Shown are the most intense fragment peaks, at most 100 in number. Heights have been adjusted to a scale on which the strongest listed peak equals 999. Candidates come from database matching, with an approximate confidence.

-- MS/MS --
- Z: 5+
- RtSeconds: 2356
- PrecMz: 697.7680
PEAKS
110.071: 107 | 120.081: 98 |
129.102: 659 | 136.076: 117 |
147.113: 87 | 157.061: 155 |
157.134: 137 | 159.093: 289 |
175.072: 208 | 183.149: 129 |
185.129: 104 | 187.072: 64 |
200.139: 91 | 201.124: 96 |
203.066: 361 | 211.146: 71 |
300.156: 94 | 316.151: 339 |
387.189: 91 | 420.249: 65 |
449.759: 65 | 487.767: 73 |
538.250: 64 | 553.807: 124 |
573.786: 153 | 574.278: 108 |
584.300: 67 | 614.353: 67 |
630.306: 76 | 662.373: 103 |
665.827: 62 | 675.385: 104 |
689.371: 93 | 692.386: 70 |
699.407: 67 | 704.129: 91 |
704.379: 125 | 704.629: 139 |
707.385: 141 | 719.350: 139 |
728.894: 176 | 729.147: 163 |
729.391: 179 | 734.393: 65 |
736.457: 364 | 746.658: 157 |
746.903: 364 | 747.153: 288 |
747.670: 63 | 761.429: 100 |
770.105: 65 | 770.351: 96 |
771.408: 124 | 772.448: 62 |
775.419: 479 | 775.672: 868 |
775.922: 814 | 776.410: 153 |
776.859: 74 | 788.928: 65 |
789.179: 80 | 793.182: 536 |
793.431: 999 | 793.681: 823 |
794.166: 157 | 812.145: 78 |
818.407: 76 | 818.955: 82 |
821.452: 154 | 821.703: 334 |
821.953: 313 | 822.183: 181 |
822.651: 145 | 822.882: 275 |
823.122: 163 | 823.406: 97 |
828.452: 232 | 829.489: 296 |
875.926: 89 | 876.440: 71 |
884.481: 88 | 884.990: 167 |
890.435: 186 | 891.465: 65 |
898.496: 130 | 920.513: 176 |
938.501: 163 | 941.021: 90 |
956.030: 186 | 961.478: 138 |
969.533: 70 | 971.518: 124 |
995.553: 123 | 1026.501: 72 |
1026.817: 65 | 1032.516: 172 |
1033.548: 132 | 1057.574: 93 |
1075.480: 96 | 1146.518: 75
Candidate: SDLADAVDFNRDAALAALNKVAHHAHVIEVSSK (prob. 99%)
Modifications: none
Molecular formula: C151H242N46O49
Share of listed intensity explained: 23%
Protein match: Hydrogenase accessory protein HypB (Amuc_1398, B2UKU9)
Residues: 182-214
Species: Akkermansia muciniphila
Matched peaks:
129.102 → y1-H2O+
203.066 → b2+
316.151 → b3+
828.452 → y15++
175.072 → a2+
956.030 → y18++
920.513 → y17++
884.990 → y16++
938.501 → y26+++
707.385 → y13++
1033.548 → y29+++
898.496 → y8+
553.807 → y10++
971.518 → y27+++
110.071 → immonium H
675.385 → y19+++
662.373 → y6+
761.429 → y7+
120.081 → immonium F
823.406 → b16++
387.189 → b4+
147.113 → y1+
969.533 → y9+
449.759 → y8++
420.249 → y4+

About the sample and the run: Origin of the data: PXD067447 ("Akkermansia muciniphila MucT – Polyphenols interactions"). Material from Akkermansia muciniphila ATCC BAA-835 was analysed. The sample: strain: MucT (ATCC BAA-835); material: cells; medium: basal medium; treatment: vehicle control; time: 21 h. Proteins were subjected to digestion with trypsin. The spectra come from Orbitrap Exploris 480, and fragmentation was by HCD.